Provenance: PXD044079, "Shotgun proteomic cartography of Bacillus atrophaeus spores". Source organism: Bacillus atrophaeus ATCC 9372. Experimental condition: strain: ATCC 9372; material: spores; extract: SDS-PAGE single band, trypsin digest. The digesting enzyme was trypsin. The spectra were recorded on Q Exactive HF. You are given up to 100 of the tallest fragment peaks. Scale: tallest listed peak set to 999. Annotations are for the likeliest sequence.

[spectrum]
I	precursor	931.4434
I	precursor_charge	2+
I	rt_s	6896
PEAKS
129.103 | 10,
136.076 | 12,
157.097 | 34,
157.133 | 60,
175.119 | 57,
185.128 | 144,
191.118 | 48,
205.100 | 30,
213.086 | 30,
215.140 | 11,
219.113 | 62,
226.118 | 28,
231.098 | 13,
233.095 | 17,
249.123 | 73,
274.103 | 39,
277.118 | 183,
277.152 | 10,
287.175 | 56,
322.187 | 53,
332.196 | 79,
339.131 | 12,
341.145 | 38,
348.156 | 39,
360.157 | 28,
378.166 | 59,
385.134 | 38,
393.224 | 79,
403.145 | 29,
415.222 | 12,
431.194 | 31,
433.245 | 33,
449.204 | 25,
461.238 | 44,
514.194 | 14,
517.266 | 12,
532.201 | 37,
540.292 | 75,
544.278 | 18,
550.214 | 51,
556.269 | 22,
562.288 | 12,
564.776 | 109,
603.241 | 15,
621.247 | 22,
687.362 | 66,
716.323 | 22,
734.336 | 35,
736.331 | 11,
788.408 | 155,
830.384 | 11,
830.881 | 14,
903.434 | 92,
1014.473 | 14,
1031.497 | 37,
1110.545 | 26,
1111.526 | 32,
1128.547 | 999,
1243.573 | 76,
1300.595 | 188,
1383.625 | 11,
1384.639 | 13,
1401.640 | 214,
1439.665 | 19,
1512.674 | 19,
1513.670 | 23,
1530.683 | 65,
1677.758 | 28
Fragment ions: a2 157.133 | y1 175.119 | b2 185.128 | internal AF-CO 191.118 | internal DP 213.086 | internal AF 219.113 | internal PQ 226.118 | internal ET 231.098 | internal TF 249.123 | internal TGD 274.103 | internal FE 277.118 | y2 322.187 | b3 332.196 | internal DPQ 341.145 | internal AFE 348.156 | internal FET-H2O 360.157 | internal FET 378.166 | y3 393.224 | internal ETGD 403.145 | a4 433.245 | internal AFET 449.204 | b4 461.238 | y4 540.292 | b5-H2O 544.278 | y9-NH3(2+) 556.269 | b5 562.288 | y9(2+) 564.776 | y5 687.362 | b7-H2O 716.323 | b7 734.336 | internal PQDTFF 736.331 | y6 788.408 | y7 903.434 | y8-NH3 1014.473 | y8 1031.497 | y9-H2O 1110.545 | y9-NH3 1111.526 | y9 1128.547 | y10 1243.573 | y11 1300.595 | y12-H2O 1383.625 | y12-H2O iso1 1384.639 | y12 1401.640 | y13-H2O 1512.674 | y13-NH3 1513.670 | y13 1530.683 | y14 1677.758
Best candidate: IAFETGDPQDTFFAFR, 0.99
PTMs: none; Molecular formula: C87H120N20O26; Monoisotopic mass: 1860.8683 Da; Species: Bacillus atrophaeus; Order taken from the database: I1-A2